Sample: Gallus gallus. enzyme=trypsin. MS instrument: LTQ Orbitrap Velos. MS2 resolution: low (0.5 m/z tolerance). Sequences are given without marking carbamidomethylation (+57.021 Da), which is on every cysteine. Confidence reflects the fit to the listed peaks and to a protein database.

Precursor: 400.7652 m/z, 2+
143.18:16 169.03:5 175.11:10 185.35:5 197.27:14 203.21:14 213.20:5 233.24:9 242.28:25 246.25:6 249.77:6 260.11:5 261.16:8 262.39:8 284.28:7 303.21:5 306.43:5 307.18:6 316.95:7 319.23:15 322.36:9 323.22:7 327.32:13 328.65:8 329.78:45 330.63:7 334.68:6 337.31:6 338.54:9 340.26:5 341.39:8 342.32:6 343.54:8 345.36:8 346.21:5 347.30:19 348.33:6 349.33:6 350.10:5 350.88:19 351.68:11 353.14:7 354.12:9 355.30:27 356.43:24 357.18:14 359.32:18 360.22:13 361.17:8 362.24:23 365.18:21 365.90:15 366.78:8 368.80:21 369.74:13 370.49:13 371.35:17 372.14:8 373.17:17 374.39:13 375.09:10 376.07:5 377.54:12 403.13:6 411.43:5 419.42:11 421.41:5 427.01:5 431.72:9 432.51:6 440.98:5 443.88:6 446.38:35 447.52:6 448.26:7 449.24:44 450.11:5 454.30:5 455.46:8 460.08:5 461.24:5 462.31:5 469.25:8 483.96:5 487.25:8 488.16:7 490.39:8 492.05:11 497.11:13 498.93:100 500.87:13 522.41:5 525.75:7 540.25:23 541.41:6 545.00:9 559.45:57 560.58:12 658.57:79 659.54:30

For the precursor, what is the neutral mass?
Using (m/z − 1.00728) × 2, the mass is 799.516 Da.

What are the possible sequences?
AAVLVTVK
ID confidence: 98%

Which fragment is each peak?
143.18 = b2; 242.28 = b3; 246.25 = y2; 329.78 = y6++; 337.31 = b4-H2O; 347.30 = y3; 355.30 = b4; 446.38 = y4; 447.52 = y4 isotope; 454.30 = b5; 559.45 = y5; 560.58 = y5 isotope; 658.57 = y6; 659.54 = y6 isotope

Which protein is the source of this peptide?
Renin receptor (ATP6AP2, A0A8V0XAH4), residues 80 to 87; number of other genes with the same peptide: 2.